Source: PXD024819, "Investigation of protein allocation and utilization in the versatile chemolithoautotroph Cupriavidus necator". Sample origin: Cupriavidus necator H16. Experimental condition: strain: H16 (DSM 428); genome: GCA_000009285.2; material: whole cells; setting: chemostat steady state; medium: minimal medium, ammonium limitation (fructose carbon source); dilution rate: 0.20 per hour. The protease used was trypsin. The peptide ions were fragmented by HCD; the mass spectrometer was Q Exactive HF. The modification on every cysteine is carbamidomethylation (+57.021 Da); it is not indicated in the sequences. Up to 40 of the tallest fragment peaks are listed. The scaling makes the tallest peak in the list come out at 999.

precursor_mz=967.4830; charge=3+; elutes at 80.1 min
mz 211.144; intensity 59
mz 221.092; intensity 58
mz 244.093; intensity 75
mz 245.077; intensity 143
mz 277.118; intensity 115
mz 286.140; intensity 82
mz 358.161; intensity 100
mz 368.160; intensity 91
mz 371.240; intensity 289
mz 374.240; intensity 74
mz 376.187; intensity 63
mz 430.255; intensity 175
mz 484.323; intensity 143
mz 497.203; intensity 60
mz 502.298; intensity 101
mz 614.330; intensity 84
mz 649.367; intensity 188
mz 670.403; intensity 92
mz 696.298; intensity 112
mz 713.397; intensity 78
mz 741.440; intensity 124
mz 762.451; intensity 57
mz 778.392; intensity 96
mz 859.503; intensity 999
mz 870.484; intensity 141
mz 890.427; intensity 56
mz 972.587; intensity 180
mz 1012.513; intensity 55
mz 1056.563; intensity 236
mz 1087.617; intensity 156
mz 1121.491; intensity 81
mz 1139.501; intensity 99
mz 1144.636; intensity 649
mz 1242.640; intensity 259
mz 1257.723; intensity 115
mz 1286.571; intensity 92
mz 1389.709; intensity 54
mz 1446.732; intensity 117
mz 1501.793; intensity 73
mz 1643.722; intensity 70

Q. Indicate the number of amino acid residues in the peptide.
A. 26 residues long.

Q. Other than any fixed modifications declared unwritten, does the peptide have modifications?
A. Yes; deamidation on N7.

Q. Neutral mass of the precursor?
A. Result 2899.427 Da; calc: (m/z − 1.00728) × 3.

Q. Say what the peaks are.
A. 211.144 int(LP); 221.092 b2; 244.093 int(AN(+0.98)G); 245.077 int(DE); 277.118 int(FE); 286.140 int(IGD); 358.161 int(LDE); 368.160 b3; 374.240 y3; 376.187 int(FLD); 430.255 y7++; 497.203 b4; 502.298 y4; 614.330 int(PLFQQ); 649.367 y5; 696.298 b6; 713.397 int(PLFQQV); 762.451 y6; 859.503 y7; 972.587 y8; 1087.617 y9; 1121.491 b11-H2O; 1139.501 b11; 1144.636 y10; 1257.723 y11; 1286.571 b12; 1501.793 y13; 1643.722 b15

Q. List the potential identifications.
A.
* GYFEQAN(+0.98)GGTLFLDEIGDLPLFQQVK, probability 0.90

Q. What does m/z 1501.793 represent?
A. The signal at m/z 1501.793 corresponds to y13, namely the last 13 residues (DEIGDLPLFQQVK), charge 1+.

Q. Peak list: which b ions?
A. b2, b3, b4, b6, b11, b12 and b15.